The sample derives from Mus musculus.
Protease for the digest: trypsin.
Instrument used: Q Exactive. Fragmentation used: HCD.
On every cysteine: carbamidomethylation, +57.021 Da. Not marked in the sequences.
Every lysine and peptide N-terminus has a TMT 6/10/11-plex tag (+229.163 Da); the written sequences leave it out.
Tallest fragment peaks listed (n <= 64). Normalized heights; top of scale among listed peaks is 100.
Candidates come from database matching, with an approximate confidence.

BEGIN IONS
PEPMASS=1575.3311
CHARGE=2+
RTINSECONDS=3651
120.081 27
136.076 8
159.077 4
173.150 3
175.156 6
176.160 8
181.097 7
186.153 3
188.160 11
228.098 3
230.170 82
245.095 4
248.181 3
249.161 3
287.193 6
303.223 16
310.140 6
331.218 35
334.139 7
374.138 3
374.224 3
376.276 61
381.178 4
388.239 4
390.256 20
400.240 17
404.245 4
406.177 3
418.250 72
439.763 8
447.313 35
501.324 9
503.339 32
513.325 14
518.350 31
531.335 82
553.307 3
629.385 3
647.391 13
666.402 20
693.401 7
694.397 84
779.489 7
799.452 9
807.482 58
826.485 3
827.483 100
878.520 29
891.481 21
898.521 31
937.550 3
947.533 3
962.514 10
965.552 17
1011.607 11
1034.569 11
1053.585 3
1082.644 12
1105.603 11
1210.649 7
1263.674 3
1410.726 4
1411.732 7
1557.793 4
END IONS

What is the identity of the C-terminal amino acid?
Lysine, i.e. K.

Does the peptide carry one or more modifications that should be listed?
Yes; oxidation on M22.

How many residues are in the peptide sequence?
Length: 26 residues.

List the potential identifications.
TSLYLASSASAEFFADIALAPM(ox)EAAK
Posterior probability: 99%

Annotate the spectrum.
immonium F 120.081 | immonium Y 136.076 | internal AS 159.077 | cleaved tag 230.170 | internal PM(ox) 245.095 | a1 303.223 | b1 331.218 | internal FAD 334.139 | internal PM(ox)E 374.138 | y1 376.276 | a2 390.256 | b2-H2O 400.240 | b2 418.250 | y2 447.313 | y3-NH3 501.324 | a3 503.339 | b3-H2O 513.325 | y3 518.350 | b3 531.335 | y4-H2O 629.385 | y4 647.391 | a4 666.402 | b4 694.397 | a5 779.489 | b5 807.482 | y6-CH4SO 827.483 | b6 878.520 | y6 891.481 | y7-CH4SO 898.521 | a7 937.550 | b7-H2O 947.533 | y7 962.514 | b7 965.552 | y8-CH4SO 1011.607 | b8-H2O 1034.569 | y9-CH4SO 1082.644 | b9-H2O 1105.603 | b10 1210.649 | b11-H2O 1263.674 | b12 1410.726 | b13 1557.793

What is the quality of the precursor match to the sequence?
Against the calculated m/z of 1575.3277, the error is +2.2 ppm.